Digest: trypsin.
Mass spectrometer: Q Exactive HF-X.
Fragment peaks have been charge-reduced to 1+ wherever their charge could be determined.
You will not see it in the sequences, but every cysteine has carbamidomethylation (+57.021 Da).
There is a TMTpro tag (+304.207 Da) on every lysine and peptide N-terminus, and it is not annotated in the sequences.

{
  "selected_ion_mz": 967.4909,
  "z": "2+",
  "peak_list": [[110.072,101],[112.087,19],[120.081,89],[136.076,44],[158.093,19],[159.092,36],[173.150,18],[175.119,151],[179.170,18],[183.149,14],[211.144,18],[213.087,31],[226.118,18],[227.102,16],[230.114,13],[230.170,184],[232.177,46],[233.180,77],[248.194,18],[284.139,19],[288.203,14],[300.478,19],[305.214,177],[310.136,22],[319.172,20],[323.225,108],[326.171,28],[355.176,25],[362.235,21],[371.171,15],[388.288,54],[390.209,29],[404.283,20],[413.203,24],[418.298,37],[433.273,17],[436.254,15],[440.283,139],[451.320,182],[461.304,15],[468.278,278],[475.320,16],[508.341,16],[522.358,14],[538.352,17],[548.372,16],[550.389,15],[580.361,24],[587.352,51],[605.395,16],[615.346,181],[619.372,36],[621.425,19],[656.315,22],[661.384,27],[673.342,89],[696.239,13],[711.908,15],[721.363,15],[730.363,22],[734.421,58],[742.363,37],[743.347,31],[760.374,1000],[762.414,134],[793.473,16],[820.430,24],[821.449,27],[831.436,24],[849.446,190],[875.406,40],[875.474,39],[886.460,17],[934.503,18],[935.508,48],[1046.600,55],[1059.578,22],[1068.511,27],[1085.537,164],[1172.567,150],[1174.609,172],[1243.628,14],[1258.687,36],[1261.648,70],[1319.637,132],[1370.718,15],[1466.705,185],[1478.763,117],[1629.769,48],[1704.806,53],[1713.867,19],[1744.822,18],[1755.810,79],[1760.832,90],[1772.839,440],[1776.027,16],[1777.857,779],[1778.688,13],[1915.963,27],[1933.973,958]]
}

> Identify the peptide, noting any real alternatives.
YFFSPLDSPWAGSR, 0.99

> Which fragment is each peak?
112.087 (imm. R-17) | 120.081 (imm. F) | 136.076 (imm. Y) | 158.093 (y1-17) | 159.092 (imm. W) | 175.119 (y1) | 183.149 (internal PL-28) | 211.144 (internal PL) | 284.139 (internal PW) | 305.214 (whole tag) | 319.172 (y3) | 326.171 (internal PLD) | 355.176 (internal PWA) | 371.171 (internal SPW) | 390.209 (y4) | 413.203 (internal SPLD) | 440.283 (a1) | 468.278 (b1) | 587.352 (a2) | 615.346 (b2) | 656.315 (y6-17) | 673.342 (y6) | 734.421 (a3) | 742.363 (y7-18) | 743.347 (y7-17) | 760.374 (y7) | 762.414 (b3) | 821.449 (a4) | 831.436 (b4-18) | 849.446 (b4) | 875.406 (y8) | 1059.578 (b6) | 1068.511 (y10-17) | 1085.537 (y10) | 1172.567 (y11) | 1174.609 (b7) | 1243.628 (b8-18) | 1261.648 (b8) | 1319.637 (y12) | 1466.705 (y13) | 1933.973 (p)

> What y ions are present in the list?
y1, y3, y4, y6, y7, y8, y10, y11, y12 and y13.

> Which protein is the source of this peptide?
Nucleoporin SEH1 isoform X1 (SEH1L, A0A9F2RCN0), residues 359 to 372.